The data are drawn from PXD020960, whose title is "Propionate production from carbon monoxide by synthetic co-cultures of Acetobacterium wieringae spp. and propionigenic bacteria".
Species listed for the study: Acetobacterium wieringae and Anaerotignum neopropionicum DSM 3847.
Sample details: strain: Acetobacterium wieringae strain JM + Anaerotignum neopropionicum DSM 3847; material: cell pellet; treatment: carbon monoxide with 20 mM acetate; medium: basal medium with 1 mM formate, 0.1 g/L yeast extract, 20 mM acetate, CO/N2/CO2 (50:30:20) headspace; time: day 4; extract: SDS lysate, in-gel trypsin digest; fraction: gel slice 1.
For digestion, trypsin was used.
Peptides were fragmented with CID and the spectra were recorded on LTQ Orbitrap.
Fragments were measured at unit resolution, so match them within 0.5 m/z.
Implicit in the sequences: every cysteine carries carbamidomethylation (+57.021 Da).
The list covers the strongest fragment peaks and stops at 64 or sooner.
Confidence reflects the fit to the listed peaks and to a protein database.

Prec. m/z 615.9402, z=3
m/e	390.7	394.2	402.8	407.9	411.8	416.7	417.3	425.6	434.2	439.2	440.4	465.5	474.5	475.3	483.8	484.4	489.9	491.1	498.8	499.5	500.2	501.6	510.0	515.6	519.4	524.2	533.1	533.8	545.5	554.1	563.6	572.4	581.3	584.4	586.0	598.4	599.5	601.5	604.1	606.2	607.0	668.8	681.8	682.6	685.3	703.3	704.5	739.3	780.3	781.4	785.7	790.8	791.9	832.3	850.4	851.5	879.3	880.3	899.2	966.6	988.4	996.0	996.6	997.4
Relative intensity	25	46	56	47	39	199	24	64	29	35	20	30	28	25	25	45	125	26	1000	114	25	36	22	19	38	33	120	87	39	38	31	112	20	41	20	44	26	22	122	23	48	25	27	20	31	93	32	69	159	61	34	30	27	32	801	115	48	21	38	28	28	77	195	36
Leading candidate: SGREDGTFPCGTAAYEK
ID confidence: firm, 99%
Lower-ranked matches: none close
PTMs: only the fixed ones; Calculated mass: 1844.7999 Da; Cleavages seen: 5 of 16; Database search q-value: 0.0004; Source protein: Pyruvate:ferredoxin oxidoreductase (nifJ_3, A0A136WEC6); Protein positions: 660-676; Protein's organism: Anaerotignum neopropionicum; Neutral mass: 1844.799 Da; Cleavage: one end was not made by the enzyme; Residues whose order the peaks leave open: S1-T7, P9-C10, G11-T12, Y15-K17
Labelled peaks:
y3	439.2
y5	581.3
y7	739.3
y9	996.6
y9(2+)	498.8
y10(2+)	572.4
b7	703.3
y9-18(2+)	489.9
b8-18(2+)	416.7
b8 or b16(2+)	850.4
y9 13C	997.4